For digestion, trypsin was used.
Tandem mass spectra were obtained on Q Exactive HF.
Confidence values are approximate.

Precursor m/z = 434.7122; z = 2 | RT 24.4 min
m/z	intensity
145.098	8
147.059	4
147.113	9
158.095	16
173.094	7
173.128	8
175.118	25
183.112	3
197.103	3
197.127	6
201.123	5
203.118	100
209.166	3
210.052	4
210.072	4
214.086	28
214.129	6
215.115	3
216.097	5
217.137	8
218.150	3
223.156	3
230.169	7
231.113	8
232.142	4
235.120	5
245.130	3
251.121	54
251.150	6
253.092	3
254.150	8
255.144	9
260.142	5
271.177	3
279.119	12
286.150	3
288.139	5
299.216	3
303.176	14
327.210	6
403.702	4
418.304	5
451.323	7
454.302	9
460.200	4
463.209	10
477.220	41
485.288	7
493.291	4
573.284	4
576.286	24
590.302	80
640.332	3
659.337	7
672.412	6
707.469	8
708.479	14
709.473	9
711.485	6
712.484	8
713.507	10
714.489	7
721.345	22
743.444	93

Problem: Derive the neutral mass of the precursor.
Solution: 867.410 Da, calculated as (m/z − 1.00728) × 2.

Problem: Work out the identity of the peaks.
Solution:
y1-NH3 158.10
y1 175.12
y2-H2O 214.13
y2-NH3 215.12
y2 232.14
a2 251.12
b2 279.12
y3-NH3 286.15
y3 303.18
y4-NH3 460.20
y4 477.22
y5-NH3 573.28
y5 590.30
y6 721.35

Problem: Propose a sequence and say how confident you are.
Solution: FMLC[+71.0371]AGR [0.90]

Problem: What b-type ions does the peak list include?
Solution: b2.

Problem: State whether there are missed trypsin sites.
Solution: Count: 0.

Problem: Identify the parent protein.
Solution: Prostate-specific antigen (KLK3, P07288), residues 195 to 201.

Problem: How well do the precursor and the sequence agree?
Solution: The computed m/z is 434.7120; the error is therefore +0.4 ppm.